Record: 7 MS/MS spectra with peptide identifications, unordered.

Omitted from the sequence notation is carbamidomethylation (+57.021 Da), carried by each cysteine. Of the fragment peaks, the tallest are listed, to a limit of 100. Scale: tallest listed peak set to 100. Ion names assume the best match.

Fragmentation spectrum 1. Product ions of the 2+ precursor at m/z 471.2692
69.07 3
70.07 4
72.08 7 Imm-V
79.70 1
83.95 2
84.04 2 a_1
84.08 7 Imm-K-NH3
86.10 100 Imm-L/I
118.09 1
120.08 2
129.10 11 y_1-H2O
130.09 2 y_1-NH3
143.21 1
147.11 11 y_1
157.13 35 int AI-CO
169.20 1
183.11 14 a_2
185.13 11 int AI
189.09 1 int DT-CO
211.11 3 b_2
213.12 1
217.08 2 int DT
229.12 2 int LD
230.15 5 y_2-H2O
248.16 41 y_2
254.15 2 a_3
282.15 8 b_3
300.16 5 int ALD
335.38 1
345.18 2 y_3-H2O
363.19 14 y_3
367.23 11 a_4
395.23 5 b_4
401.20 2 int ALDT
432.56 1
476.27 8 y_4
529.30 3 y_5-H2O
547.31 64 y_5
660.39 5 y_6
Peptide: (pyro)-QVAIALDTK (confident)
Elemental formula: C42H72N10O14; Theoretical neutral mass: 940.5229 Da; Error: +1.0 ppm; Share of listed intensity explained: 95%; Backbone bonds with an ion: 7 of 8

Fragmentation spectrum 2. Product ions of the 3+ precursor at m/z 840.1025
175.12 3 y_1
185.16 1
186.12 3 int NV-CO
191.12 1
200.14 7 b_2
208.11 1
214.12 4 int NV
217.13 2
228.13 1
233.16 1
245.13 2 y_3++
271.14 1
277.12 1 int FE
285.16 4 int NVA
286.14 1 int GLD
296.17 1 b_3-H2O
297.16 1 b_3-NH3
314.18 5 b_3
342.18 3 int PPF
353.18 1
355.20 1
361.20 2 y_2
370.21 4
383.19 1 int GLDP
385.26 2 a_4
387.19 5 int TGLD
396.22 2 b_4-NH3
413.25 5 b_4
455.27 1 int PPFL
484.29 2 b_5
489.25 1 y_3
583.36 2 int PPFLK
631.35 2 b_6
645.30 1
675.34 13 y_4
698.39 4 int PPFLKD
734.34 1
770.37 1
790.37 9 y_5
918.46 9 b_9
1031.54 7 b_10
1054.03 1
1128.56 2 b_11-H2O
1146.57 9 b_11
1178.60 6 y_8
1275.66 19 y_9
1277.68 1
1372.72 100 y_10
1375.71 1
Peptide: AKNVAFETGLDPPFLKDWQWR (confident)
Elemental formula: C119H172N30O31; Theoretical neutral mass: 2517.2805 Da; Error: +2.1 ppm; Share of listed intensity explained: 91%; Backbone bonds with an ion: 15 of 20

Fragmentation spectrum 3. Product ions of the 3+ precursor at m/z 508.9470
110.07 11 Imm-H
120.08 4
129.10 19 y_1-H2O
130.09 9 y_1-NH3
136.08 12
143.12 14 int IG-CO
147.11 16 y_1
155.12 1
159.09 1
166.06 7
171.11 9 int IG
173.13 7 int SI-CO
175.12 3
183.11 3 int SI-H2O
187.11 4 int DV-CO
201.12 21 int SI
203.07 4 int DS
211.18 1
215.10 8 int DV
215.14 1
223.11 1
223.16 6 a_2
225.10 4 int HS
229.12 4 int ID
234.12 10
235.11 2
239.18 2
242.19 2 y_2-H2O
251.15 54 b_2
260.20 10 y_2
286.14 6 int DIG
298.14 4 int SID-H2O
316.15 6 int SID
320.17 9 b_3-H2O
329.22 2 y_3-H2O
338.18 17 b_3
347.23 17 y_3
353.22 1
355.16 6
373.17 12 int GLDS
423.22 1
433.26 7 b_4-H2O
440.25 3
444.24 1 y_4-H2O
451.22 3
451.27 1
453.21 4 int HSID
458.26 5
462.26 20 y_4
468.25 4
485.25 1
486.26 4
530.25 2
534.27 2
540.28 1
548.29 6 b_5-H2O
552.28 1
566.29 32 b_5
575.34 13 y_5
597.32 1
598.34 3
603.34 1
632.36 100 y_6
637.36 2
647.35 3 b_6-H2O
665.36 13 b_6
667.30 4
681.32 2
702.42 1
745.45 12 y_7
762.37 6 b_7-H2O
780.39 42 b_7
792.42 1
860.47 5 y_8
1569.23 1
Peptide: LHSIDVDIGLDSLK (confident)
Elemental formula: C67H113N17O23; Theoretical neutral mass: 1523.8195 Da; Error: -0.2 ppm; Share of listed intensity explained: 85%; Backbone bonds with an ion: 11 of 13

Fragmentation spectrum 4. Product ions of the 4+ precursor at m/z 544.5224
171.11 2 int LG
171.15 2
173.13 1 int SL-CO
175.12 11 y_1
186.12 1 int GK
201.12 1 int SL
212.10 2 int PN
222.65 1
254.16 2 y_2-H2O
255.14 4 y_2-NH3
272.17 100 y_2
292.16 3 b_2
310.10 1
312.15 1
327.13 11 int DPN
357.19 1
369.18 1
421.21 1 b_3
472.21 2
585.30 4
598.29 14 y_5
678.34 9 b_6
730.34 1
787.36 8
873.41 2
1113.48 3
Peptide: YKESLGLGGGGKDLSDPNDPR (fairly confident)
Elemental formula: C92H147N27O34; Theoretical neutral mass: 2174.0604 Da; Error: +0.1 ppm; Share of listed intensity explained: 86%; Backbone bonds with an ion: 6 of 20

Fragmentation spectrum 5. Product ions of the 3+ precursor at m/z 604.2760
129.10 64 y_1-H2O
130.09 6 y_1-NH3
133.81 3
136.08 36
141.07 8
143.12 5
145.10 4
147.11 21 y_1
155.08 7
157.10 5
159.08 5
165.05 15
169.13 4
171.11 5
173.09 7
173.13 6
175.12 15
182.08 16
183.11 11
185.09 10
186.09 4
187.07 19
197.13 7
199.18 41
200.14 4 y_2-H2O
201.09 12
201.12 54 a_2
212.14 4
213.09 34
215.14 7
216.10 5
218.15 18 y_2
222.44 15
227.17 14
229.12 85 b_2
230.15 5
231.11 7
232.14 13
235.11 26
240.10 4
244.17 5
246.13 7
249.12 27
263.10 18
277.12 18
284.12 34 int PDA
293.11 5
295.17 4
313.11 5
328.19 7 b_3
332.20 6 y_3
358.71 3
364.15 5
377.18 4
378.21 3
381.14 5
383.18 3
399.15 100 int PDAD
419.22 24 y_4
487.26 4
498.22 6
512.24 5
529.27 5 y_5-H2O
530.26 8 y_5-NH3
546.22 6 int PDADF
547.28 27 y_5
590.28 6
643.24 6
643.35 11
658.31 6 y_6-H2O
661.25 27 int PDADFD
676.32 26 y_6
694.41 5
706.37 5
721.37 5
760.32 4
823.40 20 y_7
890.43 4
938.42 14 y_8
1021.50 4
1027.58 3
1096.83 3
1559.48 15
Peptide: VEVPDADFDFEQSNAK (confident)
Elemental formula: C79H115N19O30; Theoretical neutral mass: 1809.8057 Da; Error: +0.2 ppm; Share of listed intensity explained: 49%; Backbone bonds with an ion: 10 of 15

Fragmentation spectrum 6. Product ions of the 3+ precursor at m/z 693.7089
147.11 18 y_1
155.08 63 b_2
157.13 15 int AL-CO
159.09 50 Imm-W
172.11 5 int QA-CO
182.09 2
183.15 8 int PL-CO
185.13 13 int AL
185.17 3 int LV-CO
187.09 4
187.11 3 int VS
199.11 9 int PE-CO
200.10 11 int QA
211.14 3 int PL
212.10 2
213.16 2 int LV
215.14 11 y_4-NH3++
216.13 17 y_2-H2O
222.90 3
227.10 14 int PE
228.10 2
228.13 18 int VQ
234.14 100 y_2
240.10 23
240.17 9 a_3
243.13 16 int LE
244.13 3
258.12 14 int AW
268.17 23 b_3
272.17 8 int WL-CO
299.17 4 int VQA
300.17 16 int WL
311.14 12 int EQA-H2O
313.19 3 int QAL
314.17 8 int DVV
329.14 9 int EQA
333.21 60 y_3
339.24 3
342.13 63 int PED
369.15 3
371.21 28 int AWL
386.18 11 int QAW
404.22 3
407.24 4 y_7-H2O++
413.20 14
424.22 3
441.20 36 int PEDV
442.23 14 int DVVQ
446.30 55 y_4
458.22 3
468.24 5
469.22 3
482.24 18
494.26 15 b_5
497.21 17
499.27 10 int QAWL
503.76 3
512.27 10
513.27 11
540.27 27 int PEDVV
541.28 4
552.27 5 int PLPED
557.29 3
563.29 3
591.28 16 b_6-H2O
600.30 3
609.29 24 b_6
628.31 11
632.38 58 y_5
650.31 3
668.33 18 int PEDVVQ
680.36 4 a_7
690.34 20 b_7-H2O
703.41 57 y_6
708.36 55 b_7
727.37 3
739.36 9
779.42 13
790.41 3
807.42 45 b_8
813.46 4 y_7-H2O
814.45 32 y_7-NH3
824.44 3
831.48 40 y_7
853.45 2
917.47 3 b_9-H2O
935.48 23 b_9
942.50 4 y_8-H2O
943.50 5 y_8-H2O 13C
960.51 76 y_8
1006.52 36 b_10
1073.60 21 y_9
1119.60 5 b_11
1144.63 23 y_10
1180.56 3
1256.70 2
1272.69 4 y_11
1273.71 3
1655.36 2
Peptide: GPLPEDVVQALEQAWLVSK (confident)
Elemental formula: C95H151N23O29; Theoretical neutral mass: 2078.1048 Da; Error: +0.0 ppm; Share of listed intensity explained: 87%; Backbone bonds with an ion: 16 of 18

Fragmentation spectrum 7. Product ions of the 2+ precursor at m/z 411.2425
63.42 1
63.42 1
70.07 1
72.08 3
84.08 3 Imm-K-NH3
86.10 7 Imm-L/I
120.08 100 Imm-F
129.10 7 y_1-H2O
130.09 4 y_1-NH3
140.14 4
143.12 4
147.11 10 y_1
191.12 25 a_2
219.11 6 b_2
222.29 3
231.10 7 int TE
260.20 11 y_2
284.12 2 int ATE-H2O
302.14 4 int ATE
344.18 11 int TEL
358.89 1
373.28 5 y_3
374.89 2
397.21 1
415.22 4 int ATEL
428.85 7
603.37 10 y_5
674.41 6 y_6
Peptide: FATELLK (confident)
Elemental formula: C39H64N8O11; Theoretical neutral mass: 820.4695 Da; Error: +1.2 ppm; Share of listed intensity explained: 89%; Backbone bonds with an ion: 5 of 6

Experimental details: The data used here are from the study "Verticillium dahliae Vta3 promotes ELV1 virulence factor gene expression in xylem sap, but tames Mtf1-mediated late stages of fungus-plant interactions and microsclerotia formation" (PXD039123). The sample was sourced from Verticillium dahliae JR2. The peptides result from digestion with trypsin. Instrument = Q Exactive HF. Processing: isotope clusters collapsed and converted to charge 1; other peaks left as measured.